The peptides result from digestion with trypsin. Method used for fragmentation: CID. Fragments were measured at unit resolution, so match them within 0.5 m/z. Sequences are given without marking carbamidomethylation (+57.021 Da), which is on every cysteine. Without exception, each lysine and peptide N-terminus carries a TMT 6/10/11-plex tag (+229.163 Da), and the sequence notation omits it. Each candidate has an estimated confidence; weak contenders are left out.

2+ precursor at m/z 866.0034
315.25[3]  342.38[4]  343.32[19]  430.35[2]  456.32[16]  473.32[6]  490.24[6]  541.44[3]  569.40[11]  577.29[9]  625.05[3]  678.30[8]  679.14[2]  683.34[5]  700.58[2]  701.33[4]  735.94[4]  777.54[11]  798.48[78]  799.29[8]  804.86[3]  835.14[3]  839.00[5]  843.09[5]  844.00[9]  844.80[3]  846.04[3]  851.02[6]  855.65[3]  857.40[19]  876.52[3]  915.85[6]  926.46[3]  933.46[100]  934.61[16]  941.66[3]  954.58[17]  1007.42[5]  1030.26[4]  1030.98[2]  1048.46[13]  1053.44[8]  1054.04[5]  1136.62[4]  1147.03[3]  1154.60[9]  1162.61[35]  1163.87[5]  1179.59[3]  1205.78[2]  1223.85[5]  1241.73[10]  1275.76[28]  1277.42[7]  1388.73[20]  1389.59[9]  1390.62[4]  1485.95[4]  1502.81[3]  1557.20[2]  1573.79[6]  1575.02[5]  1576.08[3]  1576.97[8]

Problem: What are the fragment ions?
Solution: 933.46 is y9 | 798.48 is b5 | 1162.61 is y11 | 1275.76 is y12 | 1388.73 is y13 | 343.32 is b1 | 954.58 is b7 | 934.61 is y9 M+1 | 456.32 is b2 | 1048.46 is y10 | 777.54 is y7 | 569.40 is b3 | 1241.73 is b10 | 1389.59 is y13 M+1 | 1154.60 is b9 | 577.29 is y5 | 799.29 is b5 M+1 | 678.30 is y6 | 490.24 is y4 | 473.32 is y4-NH3 | 683.34 is b4 | 1136.62 is b9-H2O | 1485.95 is b12 | 315.25 is a1 | 541.44 is a3 | 876.52 is y8 | 679.14 is y6 M+1

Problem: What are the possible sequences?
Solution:
1) ILLNDGVVTSPFAR (prob. 99%)

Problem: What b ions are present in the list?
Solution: b1, b2, b3, b4, b5, b7, b9, b10 and b12.